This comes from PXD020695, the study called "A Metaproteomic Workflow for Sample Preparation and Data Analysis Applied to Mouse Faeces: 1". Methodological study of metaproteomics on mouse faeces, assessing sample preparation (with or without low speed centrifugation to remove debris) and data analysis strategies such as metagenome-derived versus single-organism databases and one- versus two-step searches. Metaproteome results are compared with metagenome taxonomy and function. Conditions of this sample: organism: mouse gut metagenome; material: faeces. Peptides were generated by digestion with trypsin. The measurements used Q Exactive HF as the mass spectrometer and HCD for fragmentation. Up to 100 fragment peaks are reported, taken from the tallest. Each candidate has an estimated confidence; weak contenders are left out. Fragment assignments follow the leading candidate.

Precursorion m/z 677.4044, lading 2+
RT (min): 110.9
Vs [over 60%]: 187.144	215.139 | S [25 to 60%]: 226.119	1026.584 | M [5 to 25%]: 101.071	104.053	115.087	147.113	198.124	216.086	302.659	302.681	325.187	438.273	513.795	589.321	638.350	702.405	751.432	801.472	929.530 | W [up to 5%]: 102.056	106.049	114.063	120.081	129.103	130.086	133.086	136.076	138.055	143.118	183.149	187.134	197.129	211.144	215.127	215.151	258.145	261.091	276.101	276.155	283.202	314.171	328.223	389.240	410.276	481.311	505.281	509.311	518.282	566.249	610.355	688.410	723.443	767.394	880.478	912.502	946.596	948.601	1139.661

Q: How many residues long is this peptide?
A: 12 residues in total.

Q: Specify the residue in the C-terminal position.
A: K (lysine).

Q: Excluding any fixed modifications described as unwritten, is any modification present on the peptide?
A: No, nothing to report.

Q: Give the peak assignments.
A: y1 +K 147.11; y2 +E 276.16; y3 +L 389.24; y4 +E 518.28; y5 +A 589.32; y6 +I 702.41; y7 +V 801.47; y8 +Q 929.53; y9 +P 1026.58; y9^2 513.80; y10 +I 1139.66; b2 +TL 215.14; b3 +I 328.22; y1-H2O 129.10; y1-NH3 130.09; y2-H2O 258.15; y8-NH3 912.50; y9-NH3^2 505.28; b2-H2O 197.13; a2 187.14; internal-IP-CO 183.15; internal-PQ-CO 198.12; internal-IP 211.14; internal-PQ 226.12; internal-IAE 314.17; internal-PQV 325.19; internal-IPQV 438.27; internal-PQVIA 509.31; internal-PQVIAE 638.35; Q immonium 101.07; E immonium 102.06

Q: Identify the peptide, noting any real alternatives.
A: TLIPQVIAELEK - 99%

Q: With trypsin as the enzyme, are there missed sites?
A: No missed sites.

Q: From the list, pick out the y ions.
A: y1, y2, y3, y4, y5, y6, y7, y8, y9 and y10.

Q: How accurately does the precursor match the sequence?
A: The calculated m/z equals 677.4030; accordingly, the error equals +2.0 ppm.

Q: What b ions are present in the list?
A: b2 and b3.